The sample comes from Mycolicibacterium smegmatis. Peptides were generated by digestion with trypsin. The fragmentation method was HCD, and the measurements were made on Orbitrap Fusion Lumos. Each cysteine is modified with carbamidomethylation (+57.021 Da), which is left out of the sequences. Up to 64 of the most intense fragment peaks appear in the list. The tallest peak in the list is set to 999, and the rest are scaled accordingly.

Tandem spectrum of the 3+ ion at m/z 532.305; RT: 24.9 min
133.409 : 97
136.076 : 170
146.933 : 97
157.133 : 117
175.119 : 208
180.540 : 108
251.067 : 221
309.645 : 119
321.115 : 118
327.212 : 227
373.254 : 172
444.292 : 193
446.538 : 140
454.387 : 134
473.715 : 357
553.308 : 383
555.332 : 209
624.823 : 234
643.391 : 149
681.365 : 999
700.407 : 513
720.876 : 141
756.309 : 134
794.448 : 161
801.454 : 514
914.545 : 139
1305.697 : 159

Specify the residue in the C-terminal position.
R (arginine).

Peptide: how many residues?
The peptide has 15 residues.

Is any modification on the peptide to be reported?
Nope.

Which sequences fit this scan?
* RVAPEQLTGAQAVVR (secure)

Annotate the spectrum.
  681.365 b6
  801.454 y8
  700.407 y7
  553.308 b5
  327.212 b3
  175.119 y1
  444.292 y4
  373.254 y3
  794.448 b7
  643.391 y6
  914.545 y9